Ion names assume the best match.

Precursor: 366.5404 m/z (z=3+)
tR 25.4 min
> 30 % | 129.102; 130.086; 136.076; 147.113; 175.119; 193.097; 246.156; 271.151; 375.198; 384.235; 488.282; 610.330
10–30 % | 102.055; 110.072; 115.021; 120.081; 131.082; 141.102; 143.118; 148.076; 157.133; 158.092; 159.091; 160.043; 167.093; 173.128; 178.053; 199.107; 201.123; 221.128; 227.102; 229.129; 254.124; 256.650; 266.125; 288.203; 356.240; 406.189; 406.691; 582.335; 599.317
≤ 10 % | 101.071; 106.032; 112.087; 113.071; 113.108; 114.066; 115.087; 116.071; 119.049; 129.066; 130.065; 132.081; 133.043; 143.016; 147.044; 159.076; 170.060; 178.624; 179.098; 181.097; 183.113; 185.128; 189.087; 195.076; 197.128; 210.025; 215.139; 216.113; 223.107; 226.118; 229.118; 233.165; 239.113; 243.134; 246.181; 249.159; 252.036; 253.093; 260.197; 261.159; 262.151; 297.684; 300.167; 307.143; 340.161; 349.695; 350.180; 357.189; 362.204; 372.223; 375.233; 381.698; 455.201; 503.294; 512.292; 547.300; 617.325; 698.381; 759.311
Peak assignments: y1 +R (175.119) | y2 +A (246.156) | y3 +E (375.198) | y4 +L (488.282) | y5 +E (617.325) | b2 +NR (271.151) | b3 +I (384.235) | b5 +PE (610.330) | y1-NH3 (158.092) | y2-NH3 (229.129) | y3-H2O (357.189) | y3-H2O 2+ (179.098) | y5-H2O (599.317) | b2-NH3 (254.124) | a3 (356.240) | a5 (582.335) | imm. E (102.055) | imm. R-NH3 (112.087)
Peptide matches: {"NRIPELEAR": "99%"}
Modifications: none | Matched intensity: 34%

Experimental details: The sample was obtained from Macrostomum lignano. Sample details: strain: DV1; material: adhesive footprints. Proteins were cut into peptides with trypsin. The mass spectrometer used was Q Exactive, with HCD as the fragmentation method.